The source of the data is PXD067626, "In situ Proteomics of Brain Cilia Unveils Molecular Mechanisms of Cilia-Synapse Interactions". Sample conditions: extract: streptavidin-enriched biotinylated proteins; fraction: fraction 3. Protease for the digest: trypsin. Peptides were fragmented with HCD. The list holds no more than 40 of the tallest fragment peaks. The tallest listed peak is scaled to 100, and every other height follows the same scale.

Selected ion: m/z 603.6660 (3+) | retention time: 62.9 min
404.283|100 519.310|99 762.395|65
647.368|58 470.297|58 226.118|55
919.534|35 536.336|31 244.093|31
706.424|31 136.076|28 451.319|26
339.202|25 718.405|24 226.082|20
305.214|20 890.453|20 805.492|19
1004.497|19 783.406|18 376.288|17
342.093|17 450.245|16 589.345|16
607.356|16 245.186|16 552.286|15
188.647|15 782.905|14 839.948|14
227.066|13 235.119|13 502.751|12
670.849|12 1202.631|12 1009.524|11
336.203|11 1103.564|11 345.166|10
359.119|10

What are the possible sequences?
1. [TMTpro]-VDQDQNVVHPQLL, 0.99

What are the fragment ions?
404.283	b1
519.310	b2
762.395	b4
647.368	b3
470.297	y4
226.118	PQ internal
919.534	y8
244.093	DQ internal
706.424	y6
339.202	PQL internal
305.214	tag ion
890.453	b5
805.492	y7
1004.497	b6
783.406	b11 2+ iso1
376.288	a1
450.245	NVVH internal
607.356	y5
245.186	y2
782.905	b11 2+
235.119	HP internal
1202.631	b8
336.203	VVH internal
1103.564	b7
359.119	DQD internal